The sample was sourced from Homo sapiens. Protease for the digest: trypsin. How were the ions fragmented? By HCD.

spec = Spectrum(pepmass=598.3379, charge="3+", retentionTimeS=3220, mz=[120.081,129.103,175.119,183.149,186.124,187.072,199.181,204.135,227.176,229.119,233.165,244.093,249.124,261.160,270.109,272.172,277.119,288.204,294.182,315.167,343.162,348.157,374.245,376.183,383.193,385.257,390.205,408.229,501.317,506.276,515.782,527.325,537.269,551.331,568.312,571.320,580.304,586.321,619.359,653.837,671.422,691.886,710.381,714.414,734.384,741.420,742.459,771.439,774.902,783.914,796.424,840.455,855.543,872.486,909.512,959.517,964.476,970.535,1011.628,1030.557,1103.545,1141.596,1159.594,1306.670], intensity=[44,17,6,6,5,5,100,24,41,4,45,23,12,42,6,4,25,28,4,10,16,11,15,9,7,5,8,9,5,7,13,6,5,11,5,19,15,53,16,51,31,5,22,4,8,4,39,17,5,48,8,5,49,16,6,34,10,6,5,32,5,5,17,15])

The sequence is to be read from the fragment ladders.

For the precursor at m/z 598.3379 in charge state 3+, the neutral mass is 1791.992 Da.

The y series is read from the C-terminus and starts from water plus a proton (19.018):
y2 204.135: +185.117 = perhaps G + K (order unknown)
y4 376.183: +172.048 = perhaps D + G (order unknown)
y6 586.321: +210.138 = perhaps L/I + P (order unknown)
y7 714.414: +128.093 = K
y8 771.439: +57.025 = G
y9 872.486: +101.047 = T
y10 959.517: +87.031 = S
y11 1030.557: +71.040 = A
y12 1159.594: +129.037 = E
y13 1306.670: +147.076 = F
End of the y ladder to MH+: 486.33 = residues not identified by this step

b ladder from the N-terminus, baseline proton = 1.007:
b2 227.176: +226.169 = a mass that would fit L/I + L/I
b3 374.245: +147.069 = F

Across the two ladders, b 374.245 to the complement of y 1306.670: 113.09 = L/I

The steps fix [gap 226.169]FLFEASTGK[gap 210.138][gap 172.048][gap 185.117], where a mass stands for residues that they leave open. I and L are not distinguished.

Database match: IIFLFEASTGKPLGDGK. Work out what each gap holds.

Gap 226.169 -> II (226.168)
Gap 210.138 -> PL (210.137)
Gap 172.048 -> GD (172.048)
Gap 185.117 -> GK (185.116)
Its calculated mass is 1791.977 Da, and the precursor gives 1791.992.

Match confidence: 99%
Annotated peaks:
* 120.081 = immonium F
* 129.103 = y1-H2O
* 186.124 = y2-H2O
* 199.181 = a2
* 204.135 = y2
* 227.176 = b2
* 233.165 = internal IF-CO
* 249.124 = internal FE-CO
* 261.160 = internal IF
* 277.119 = internal FE
* 343.162 = internal LGDG
* 348.157 = internal FEA
* 374.245 = b3
* 376.183 = y4
* 383.193 = internal PLGD
* 390.205 = internal LFE
* 408.229 = internal FLF
* 515.782 = y11^2
* 537.269 = internal FLFE
* 568.312 = y6-H2O
* 580.304 = y12^2
* 586.321 = y6
* 653.837 = y13^2
* 710.381 = y14^2
* 714.414 = y7
* 771.439 = y8
* 774.902 = y15-H2O^2
* 783.914 = y15^2
* 840.455 = y16^2
* 872.486 = y9
* 959.517 = y10
* 1030.557 = y11
* 1141.596 = y12-H2O
* 1159.594 = y12
* 1306.670 = y13